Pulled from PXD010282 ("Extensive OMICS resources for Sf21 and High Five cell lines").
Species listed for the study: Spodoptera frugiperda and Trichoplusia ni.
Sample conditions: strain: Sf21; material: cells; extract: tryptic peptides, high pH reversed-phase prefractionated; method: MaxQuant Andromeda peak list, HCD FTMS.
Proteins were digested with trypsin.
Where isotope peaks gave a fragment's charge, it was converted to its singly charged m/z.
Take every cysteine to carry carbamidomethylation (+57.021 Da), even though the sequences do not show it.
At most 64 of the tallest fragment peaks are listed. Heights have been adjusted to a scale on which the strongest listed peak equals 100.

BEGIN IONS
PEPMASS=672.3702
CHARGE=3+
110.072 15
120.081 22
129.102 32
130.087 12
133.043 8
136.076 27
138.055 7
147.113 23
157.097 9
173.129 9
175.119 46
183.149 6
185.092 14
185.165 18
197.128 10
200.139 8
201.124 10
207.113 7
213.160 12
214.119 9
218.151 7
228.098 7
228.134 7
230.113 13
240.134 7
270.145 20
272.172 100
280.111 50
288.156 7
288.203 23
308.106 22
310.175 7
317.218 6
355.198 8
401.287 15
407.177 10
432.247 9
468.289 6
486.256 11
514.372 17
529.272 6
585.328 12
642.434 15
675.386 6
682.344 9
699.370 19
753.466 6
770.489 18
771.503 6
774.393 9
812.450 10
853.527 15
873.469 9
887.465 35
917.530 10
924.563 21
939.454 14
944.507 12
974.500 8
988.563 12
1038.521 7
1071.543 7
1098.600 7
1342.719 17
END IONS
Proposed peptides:
* KEEVVNLSQAM[Oxidation]QQLIIR: 99%
Intensity explained: 29% | Bond coverage: 12 of 16 | Measured neutral mass: 2014.089 Da | Residues whose order the peaks leave open: K1-V4, S8-Q9
Labelled peaks: y1+ = 175.12, y2+ = 288.20, y8-CH4SO+ = 924.56, b6+ = 699.37, y6+ = 770.49, y4+ = 514.37, y3+ = 401.29, y5+ = 642.43, y7-CH4SO+ = 853.53, b3-H2O++ = 185.09, b5+ = 585.33, y8+ = 988.56, b4+ = 486.26, y7+ = 917.53, b7+ = 812.45, b6-NH3+ = 682.34, b2-H2O+ = 240.13, y6-NH3+ = 753.47